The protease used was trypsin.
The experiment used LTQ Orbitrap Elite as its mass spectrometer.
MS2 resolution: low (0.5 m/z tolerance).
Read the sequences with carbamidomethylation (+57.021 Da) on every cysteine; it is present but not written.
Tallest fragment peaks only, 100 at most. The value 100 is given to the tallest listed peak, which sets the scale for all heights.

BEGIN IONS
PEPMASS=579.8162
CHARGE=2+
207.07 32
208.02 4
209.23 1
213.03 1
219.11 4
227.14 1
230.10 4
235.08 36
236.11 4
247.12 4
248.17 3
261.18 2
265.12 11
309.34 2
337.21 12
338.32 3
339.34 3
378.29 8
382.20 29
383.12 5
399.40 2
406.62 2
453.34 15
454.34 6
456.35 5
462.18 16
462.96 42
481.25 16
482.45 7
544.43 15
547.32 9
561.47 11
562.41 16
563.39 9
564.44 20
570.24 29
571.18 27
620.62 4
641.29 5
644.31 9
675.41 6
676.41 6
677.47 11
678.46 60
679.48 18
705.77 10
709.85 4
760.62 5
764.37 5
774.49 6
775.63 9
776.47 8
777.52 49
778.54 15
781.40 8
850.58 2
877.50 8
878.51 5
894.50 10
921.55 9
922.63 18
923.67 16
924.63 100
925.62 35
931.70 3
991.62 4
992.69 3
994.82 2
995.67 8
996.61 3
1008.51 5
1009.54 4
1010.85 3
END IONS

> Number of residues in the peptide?
9 amino acid residues.

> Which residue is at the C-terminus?
Lysine [K].

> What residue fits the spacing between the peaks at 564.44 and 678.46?
Gap: 114.02 | Match: asparagine (N) | Residue mass: 114.04

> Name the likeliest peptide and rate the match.
YAFVNWINK(+4)
Estimated probability: 99%

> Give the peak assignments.
207.07 a2, 235.08 b2, 247.12 y2-H2O, 265.12 y2, 378.29 y3, 382.20 b3, 383.12 b3 iso1, 453.34 a4, 462.96 y7 2+, 481.25 b4, 547.32 y4-NH3, 564.44 y4, 678.46 y5, 679.48 y5 iso1, 764.37 b6-NH3, 777.52 y6, 778.54 y6 iso1, 781.40 b6, 877.50 b7-NH3, 878.51 b7-NH3 iso1, 894.50 b7, 924.63 y7, 925.62 y7 iso1, 995.67 y8, 996.61 y8 iso1, 1008.51 b8

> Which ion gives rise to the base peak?
mz=924.63; ion=y7; description=the last 7 residues (FVNWINK), charge 1+